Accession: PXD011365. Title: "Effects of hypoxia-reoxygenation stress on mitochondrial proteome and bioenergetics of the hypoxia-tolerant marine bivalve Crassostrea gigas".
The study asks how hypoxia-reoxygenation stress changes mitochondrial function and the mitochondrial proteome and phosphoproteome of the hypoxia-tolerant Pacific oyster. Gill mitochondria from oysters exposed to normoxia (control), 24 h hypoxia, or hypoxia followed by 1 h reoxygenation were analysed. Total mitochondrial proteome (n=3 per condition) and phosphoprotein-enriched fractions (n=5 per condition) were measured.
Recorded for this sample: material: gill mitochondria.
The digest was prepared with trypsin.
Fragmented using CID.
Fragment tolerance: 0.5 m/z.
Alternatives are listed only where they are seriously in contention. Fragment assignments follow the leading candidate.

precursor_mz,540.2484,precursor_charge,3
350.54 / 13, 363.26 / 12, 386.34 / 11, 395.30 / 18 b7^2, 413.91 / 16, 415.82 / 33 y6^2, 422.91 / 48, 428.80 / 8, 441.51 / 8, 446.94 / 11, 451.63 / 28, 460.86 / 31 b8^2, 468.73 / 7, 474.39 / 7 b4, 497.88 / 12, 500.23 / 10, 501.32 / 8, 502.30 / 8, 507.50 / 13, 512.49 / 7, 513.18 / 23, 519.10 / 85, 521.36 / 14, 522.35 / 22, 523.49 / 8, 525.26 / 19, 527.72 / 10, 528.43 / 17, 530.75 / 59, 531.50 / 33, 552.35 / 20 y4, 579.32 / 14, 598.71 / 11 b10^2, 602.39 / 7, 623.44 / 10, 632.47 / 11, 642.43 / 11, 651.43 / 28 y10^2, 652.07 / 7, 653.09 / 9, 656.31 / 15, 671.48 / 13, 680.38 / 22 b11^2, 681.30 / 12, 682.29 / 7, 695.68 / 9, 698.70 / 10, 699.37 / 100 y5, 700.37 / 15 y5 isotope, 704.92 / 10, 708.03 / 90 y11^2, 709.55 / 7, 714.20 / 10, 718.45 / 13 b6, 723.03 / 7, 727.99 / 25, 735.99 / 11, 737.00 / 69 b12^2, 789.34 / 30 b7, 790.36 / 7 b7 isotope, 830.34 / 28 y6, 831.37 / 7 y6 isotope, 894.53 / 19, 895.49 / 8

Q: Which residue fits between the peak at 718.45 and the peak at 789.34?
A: Subtraction gives 70.89, which matches the residue mass of alanine (A) (71.04).

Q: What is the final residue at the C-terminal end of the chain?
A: Residue: lysine (K).

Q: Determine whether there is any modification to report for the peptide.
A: Yep: oxidation on M2 and oxidation on M9.

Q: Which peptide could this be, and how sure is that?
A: GM(+15.99)LREDAMM(+15.99)EYLK
Match probability: 98%

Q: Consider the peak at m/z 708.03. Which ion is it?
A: Identity of m/z 708.03: y11^2 - the last 11 residues (LREDAMMEYLK), charge 2+.

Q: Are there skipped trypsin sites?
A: Yes, 1: after R4.

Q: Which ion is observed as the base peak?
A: The peak at m/z 699.37 comes from y5, that is, the last 5 residues (MEYLK), charge 1+.

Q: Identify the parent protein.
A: Radixin (CGI_10017309, K1PUJ1), residues 198 to 210; it is shared, with other genes numbering 4.